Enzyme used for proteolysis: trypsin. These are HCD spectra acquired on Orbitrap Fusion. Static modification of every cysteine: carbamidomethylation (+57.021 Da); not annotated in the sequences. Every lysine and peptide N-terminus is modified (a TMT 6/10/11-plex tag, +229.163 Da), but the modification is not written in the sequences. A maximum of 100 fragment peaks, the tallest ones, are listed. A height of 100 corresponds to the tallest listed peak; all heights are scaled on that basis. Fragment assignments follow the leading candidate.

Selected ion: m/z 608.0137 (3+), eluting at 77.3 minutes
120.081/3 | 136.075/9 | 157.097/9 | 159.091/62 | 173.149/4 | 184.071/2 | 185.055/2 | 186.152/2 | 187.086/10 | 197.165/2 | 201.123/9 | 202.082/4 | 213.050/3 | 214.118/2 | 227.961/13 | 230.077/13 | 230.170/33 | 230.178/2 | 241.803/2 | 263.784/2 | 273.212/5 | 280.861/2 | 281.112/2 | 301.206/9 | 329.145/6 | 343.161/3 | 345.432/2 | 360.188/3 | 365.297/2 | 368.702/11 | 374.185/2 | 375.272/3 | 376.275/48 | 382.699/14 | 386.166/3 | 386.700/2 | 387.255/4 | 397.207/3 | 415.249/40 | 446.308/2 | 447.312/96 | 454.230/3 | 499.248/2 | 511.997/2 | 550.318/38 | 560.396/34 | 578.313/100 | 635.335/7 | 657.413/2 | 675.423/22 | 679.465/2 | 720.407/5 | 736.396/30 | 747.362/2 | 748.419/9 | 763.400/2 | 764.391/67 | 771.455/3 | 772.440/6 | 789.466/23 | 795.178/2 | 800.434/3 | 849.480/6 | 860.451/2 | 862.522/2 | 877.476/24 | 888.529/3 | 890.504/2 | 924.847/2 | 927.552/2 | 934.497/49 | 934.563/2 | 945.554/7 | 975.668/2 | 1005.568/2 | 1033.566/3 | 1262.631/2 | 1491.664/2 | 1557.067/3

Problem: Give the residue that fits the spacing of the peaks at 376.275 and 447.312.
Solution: The two peaks differ by 71.037; this matches alanine (A), residue mass 71.037.

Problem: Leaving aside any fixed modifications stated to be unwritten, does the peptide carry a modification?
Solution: Modifications to report: none.

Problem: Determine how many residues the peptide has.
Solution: It contains 12 residues.

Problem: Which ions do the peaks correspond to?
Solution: Y immonium at 136.075, internal GV at 157.097, W immonium at 159.091, internal ND-CO at 202.082, internal VN at 214.118, internal ND at 230.077, tag ion at 230.170, a1 at 273.212, b1 at 301.206, internal VND at 329.145, internal NDL at 343.161, y1 at 376.275, internal GVND at 386.166, a2 at 387.255, b2 at 415.249, y2 at 447.312, a3 at 550.318, y3 at 560.396, b3 at 578.313, y4-H2O at 657.413, y4 at 675.423, a4 at 736.396, b4-NH3 at 747.362, b4 at 764.391, y5-H2O at 771.455, y5-NH3 at 772.440, y5 at 789.466, a5 at 849.480, b5-NH3 at 860.451, b5 at 877.476, y6 at 888.529, y7-H2O at 927.552, b6 at 934.497, y7 at 945.554, a7 at 1005.568, b7 at 1033.566, b9 at 1262.631

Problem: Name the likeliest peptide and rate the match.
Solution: ANYWLGVNDLAK
Est. probability: 0.99

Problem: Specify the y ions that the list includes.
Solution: y1, y2, y3, y4, y5, y6 and y7.

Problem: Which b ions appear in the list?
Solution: b1, b2, b3, b4, b5, b6, b7 and b9.

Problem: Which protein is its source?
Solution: LP02603p (Dmel\CG15818, Q9VM16), residues 210 to 221.